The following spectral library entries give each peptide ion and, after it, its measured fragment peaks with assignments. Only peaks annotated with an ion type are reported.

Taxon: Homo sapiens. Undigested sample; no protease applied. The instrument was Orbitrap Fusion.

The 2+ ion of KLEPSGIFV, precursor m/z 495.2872
(84.081 116) [immonium K-NH3];
(86.096 292) [immonium L/I];
(118.086 213) [y1];
(120.081 740) [immonium F];
(224.103 21) [int PSG-H2O];
(242.114 41) [int PSG];
(265.155 383) [y2];
(353.219 55) [b3-H2O];
(355.198 98) [int PSGI];
(371.229 169) [b3];
(502.267 34) [int PSGIF];
(612.336 134) [b6];
(619.345 125) [y6];
(697.424 85) [a7];
(707.410 46) [b7-H2O];
(725.419 999) [b7];
(844.493 35) [a8];
(854.476 26) [b8-H2O];
(872.488 762) [b8]
Conf.: very high

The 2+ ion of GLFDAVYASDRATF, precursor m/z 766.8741
(120.080 105) [immonium F];
(136.075 26) [immonium Y];
(143.118 42) [a2];
(235.106 22) [int YA];
(263.102 26) [int FD];
(494.276 38) [y4];
(504.248 33) [b5];
(603.313 62) [b6];
(609.300 35) [y5];
(684.333 186) [b13^2+];
(696.333 65) [y6];
(757.872 53) [precursor-H2O^2+];
(930.433 372) [y8];
(1029.500 96) [y9];
(1100.543 71) [y10];
(1215.563 55) [y11];
(1266.612 114) [b12];
(1532.737 999) [precursor]
Conf.: very high